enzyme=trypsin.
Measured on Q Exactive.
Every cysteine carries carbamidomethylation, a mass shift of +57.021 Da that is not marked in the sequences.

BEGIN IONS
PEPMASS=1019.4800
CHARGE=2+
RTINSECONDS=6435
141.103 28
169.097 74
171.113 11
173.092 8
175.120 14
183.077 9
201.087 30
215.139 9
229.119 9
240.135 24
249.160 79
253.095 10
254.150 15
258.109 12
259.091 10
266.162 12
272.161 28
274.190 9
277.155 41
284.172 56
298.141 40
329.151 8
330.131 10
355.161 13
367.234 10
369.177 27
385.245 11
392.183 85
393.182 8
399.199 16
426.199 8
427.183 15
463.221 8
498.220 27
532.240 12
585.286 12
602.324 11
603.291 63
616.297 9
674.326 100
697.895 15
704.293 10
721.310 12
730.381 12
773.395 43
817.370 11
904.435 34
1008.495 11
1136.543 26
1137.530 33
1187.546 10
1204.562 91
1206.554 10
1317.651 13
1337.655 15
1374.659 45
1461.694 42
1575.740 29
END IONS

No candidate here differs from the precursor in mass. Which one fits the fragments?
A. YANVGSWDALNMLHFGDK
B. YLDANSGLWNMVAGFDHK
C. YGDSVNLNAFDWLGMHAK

B
b and y ions matched to peaks: 1 for A, 15 for B and 0 for C.

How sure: almost certain
Assigned peaks: 284.172 y2; 399.199 y3; 603.291 y5; 674.326 y6; 773.395 y7; 904.435 y8; 1204.562 y10; 1317.651 y11; 1374.659 y12; 1461.694 y13; 1575.740 y14; 277.155 b2; 392.183 b3; 463.221 b4; 721.310 b7; 266.162 y2-H2O; 704.293 b7-NH3; 817.370 b8-NH3; 249.160 a2; 171.113 int. GL; 229.119 int. LD; 253.095 int. DH